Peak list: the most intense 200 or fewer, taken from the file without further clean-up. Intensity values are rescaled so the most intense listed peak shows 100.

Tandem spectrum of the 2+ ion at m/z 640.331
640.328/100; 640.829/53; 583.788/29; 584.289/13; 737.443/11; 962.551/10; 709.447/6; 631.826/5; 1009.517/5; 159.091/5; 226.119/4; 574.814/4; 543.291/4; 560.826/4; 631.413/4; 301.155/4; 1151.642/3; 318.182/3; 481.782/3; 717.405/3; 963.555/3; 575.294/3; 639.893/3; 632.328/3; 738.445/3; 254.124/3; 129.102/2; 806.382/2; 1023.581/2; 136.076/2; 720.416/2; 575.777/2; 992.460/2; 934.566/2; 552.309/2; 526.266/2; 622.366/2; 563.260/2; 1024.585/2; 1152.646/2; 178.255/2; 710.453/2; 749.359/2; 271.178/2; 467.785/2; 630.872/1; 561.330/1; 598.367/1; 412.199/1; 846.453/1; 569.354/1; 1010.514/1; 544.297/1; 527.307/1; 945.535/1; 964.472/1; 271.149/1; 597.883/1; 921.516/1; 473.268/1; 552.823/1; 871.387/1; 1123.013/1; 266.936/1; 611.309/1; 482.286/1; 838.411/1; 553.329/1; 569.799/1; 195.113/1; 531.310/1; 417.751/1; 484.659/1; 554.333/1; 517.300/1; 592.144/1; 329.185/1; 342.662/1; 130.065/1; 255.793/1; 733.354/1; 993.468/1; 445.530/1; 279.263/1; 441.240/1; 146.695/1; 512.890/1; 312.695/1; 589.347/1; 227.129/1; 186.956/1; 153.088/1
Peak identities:
y4+	531.310
y6+	717.405
y7+	846.453
y8+	1009.517
b2+	271.149
b4+	563.260
b6+	749.359
b7+	806.382
b8+	992.460
y2-NH3+	271.178
b2-NH3+	254.124
a8+	964.472
p-NH3++	631.826
imm Y	136.076
imm W	159.091
p-NH3++ iso1	632.328
b8+ iso1	993.468
y8+ iso1	1010.514
Rank 1: NRYESVGWRL
Reliability: high
Calculated mass: 1278.6469 Da | From protein: Rho GTPase-activating protein 11A (ARHGAP11A, Q6P4F7) | Protein positions: 455-464 | Organism: Homo sapiens | Precursor neutral mass: 1278.647 Da | Residues the ladder does not order: N1-R2, S5-V6, R9-L10

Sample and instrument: This one is from Homo sapiens. Sample details: clinical group: acute myeloid leukemia; extract: HLA-bound peptides (immunoprecipitation). The peptides were measured without protease digestion. The peptide ions were fragmented by HCD.